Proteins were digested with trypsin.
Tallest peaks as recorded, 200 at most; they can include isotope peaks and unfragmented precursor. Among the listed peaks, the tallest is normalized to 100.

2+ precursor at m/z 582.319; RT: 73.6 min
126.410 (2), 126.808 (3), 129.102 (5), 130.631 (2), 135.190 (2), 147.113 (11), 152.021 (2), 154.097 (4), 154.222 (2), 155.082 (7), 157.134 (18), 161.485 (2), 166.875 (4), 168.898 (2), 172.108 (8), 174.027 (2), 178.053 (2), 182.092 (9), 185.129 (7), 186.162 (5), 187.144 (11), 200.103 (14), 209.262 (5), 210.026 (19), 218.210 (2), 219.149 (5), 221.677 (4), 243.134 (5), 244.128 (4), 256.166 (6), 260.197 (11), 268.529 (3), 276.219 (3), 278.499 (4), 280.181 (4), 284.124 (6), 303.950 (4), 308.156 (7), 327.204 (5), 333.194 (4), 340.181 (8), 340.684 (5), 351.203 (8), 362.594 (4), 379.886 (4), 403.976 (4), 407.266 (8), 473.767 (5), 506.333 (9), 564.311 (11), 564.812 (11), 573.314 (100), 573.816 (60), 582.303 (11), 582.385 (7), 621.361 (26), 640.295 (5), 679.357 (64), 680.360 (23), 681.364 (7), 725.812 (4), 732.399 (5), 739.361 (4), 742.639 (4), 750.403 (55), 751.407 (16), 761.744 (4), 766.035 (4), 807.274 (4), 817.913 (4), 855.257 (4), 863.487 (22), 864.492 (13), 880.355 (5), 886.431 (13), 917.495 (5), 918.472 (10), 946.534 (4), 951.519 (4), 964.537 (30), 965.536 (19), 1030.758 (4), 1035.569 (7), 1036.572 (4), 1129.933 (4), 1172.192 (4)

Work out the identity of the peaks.
147.113 y1 +K, 260.197 y2 +L, 407.266 y3 +F, 506.333 y4 +V, 621.361 y5 +D, 750.403 y6 +E, 863.487 y7 +L, 964.537 y8 +T, 1035.569 y9 +A, 200.103 b2 +QA, 129.102 y1-H2O, 732.399 y6-H2O, 473.767 y8-H2O++, 182.092 b2-H2O, 284.124 b3-NH3, 640.295 b6-H2O, 739.361 b7-H2O, 886.431 b8-H2O, 172.108 a2, 573.314 prec-H2O++, 243.134 internal-LE, 573.816 prec-H2O++ iso1, 751.407 y6 iso1, 864.492 y7 iso1, 965.536 y8 iso1, 1036.572 y9 iso1

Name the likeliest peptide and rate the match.
QATLEDVFLK [confident]
Probable co-eluting peptide: ALAAGDM[Oxidation]SM[Oxidation]LAPFYPR [z=3] - 185.129 b2, 256.166 b3, 327.204 b4, 582.303 y4, 679.357 y5, 880.355 b9